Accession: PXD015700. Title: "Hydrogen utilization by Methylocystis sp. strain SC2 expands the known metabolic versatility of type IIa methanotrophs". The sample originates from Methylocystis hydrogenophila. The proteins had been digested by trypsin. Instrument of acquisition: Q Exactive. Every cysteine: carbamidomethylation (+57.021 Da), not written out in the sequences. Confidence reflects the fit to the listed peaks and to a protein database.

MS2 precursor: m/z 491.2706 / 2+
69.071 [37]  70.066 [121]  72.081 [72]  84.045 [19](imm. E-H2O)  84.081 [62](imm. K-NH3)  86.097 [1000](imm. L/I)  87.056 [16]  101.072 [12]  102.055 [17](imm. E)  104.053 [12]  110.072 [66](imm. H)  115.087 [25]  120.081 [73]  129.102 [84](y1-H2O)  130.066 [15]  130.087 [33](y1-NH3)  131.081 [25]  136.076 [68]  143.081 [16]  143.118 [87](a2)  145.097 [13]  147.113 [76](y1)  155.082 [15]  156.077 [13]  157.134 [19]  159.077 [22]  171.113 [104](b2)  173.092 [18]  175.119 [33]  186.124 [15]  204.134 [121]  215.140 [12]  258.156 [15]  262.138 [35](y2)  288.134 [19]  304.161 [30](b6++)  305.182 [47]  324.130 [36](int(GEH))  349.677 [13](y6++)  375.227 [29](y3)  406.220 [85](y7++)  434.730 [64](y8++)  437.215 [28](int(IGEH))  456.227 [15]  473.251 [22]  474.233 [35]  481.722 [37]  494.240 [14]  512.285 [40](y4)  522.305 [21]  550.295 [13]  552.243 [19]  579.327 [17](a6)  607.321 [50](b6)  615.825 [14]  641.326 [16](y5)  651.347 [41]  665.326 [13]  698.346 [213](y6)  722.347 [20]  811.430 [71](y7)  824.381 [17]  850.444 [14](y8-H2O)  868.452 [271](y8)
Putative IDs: {"IGIGEHIDK": "99%"}
Modifications: none
Elemental formula: C43H72N12O14
Precursor error: -2.5 ppm
Intensity explained: 69%
Cleavages seen: 8 of 8
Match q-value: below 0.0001
Order taken from the database: none